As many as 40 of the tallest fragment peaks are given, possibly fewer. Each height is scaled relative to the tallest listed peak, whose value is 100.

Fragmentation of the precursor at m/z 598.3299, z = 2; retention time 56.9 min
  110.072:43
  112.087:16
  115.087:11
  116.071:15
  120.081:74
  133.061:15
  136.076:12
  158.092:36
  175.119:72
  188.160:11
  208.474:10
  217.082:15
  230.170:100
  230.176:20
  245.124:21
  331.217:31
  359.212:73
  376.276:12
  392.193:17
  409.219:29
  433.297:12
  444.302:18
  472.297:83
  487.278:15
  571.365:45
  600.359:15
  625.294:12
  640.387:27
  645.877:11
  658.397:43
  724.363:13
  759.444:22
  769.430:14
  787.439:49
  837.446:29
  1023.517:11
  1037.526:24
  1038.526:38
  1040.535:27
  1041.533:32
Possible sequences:
  (+229.16)-ELVSEFSR [firm]
Mods: a TMT 6/10/11-plex tag on the N-terminus
Monoisotopic mass: 1194.6447 Da
Mass error: +0.4 ppm
Bonds covered: 6 of 7
Protein: Receptor tyrosine-protein kinase erbB-2 (ERBB2, P04626)
Position in protein: 971-978
Protein's organism: Homo sapiens
Neutral mass: 1194.645 Da
What each peak is: 112.087 is immonium R-NH3 | 120.081 is immonium F | 158.092 is y1-NH3 | 175.119 is y1 | 217.082 is int. SE | 230.170 is cleaved tag | 245.124 is y2-NH3 | 331.217 is a1 | 359.212 is b1 | 392.193 is y3-NH3 | 409.219 is y3 | 444.302 is a2 | 472.297 is b2 | 571.365 is b3 | 625.294 is y5 | 640.387 is b4-H2O | 658.397 is b4 | 724.363 is y6 | 759.444 is a5 | 769.430 is b5-H2O | 787.439 is b5 | 837.446 is y7

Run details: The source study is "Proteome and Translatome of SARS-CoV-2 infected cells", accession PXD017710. The sample was obtained from Homo sapiens. Recorded for this sample: run type: fraction series; material: cells; fraction: 3. enzyme=trypsin. Recorded with HCD fragmentation (instrument: Q Exactive HF).